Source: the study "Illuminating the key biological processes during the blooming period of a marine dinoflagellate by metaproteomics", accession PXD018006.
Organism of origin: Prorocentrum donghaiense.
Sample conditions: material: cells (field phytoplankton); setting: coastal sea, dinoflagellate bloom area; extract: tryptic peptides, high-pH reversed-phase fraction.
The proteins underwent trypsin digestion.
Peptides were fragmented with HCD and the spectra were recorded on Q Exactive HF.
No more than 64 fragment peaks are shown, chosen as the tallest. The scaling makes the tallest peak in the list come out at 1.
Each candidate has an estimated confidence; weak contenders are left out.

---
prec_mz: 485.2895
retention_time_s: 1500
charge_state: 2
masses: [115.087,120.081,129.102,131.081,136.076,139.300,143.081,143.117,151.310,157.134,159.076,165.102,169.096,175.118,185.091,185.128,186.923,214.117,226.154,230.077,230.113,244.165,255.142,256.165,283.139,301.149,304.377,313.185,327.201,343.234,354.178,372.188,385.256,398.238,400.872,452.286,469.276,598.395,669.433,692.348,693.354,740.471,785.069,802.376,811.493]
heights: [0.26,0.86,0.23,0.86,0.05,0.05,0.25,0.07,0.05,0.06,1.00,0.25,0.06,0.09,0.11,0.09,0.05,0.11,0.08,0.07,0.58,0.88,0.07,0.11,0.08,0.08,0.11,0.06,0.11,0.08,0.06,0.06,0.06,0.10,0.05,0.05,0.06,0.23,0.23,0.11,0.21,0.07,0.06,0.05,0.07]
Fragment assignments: 244.165 -> y2 +PK | 343.234 -> y3 +V | 598.395 -> y6 +IAA | 669.433 -> y7 +A | 740.471 -> y8 +A | 811.493 -> y9 +A | 159.076 -> b2 +SA | 230.113 -> b3 +A | 301.149 -> b4 +A | 372.188 -> b5 +A | 129.102 -> y1-H2O | 226.154 -> y2-H2O | 283.139 -> b4-H2O | 354.178 -> b5-H2O | 131.081 -> a2 | 115.087 -> int(AA-CO) | 143.081 -> int(AA) | 157.134 -> int(AI-CO) | 185.128 -> int(AI) | 214.117 -> int(AAA) | 256.165 -> int(AAI) | 327.201 -> int(AAAI)
ID: SAAAAIAAVPK (confidence 99%)
PTMs: none
Formula: C43H76N12O13
Share of listed intensity explained: 67%
Source protein: Granule-bound starch synthase 1, chloroplastic/amyloplastic (PCOR1329_LOCUS53679, A0ABN9V1B6)
Protein positions: 260-270